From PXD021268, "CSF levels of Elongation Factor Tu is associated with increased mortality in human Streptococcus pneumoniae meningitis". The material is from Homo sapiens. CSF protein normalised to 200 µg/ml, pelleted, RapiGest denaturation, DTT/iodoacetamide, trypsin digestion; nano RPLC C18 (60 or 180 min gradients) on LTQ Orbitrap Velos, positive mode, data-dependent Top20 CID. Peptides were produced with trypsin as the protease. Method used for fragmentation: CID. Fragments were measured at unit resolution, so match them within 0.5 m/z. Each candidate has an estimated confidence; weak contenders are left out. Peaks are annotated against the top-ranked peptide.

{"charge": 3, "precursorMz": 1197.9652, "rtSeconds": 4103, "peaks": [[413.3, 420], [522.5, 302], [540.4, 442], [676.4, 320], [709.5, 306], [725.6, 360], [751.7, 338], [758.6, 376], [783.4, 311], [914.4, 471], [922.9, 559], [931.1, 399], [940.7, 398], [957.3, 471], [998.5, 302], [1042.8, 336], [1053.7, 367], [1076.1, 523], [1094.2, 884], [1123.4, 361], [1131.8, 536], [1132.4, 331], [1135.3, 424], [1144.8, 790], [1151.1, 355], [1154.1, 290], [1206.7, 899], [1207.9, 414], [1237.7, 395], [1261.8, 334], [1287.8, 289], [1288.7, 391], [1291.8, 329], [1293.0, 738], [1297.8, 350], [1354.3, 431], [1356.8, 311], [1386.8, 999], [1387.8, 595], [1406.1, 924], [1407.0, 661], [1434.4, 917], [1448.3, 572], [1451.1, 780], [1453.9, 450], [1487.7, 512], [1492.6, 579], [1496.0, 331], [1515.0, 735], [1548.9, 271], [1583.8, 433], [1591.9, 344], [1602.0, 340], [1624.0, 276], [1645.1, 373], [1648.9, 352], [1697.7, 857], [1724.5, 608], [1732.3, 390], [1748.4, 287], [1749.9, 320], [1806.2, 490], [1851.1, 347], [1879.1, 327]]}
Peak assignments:
| m/z | ion |
|---|---|
| 540.4 | y(4) |
| 940.7 | y(8) |
| 1053.7 | y(9) +L |
| 1287.8 | y(11) +SF |
| 1386.8 | y(12) +V |
| 1515.0 | y(13) +K |
| 1094.2 | y(19)++ |
| 1434.4 | y(25)++ |
| 1648.9 | y(29)++ |
| 725.6 | b(7) |
| 1293.0 | b(12) |
| 1602.0 | b(15) +LPV |
| 922.9 | b(17)++ +LE |
| 1406.1 | b(26)++ or b(13) |
| 1387.8 | y(12) isotope |
Ranking:
1. AKPALEDLRQGLLPVLESFKVSFLSALEEYTK	0.90
Molecular formula: C166H267N39O49
Monoisotopic mass: 3590.9600 Da
Precursor error: -24.0 ppm
Matched intensity: 30%
Cleavages seen: 12 of 31
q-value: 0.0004
Taxon: Homo sapiens
Precursor neutral mass: 3590.874 Da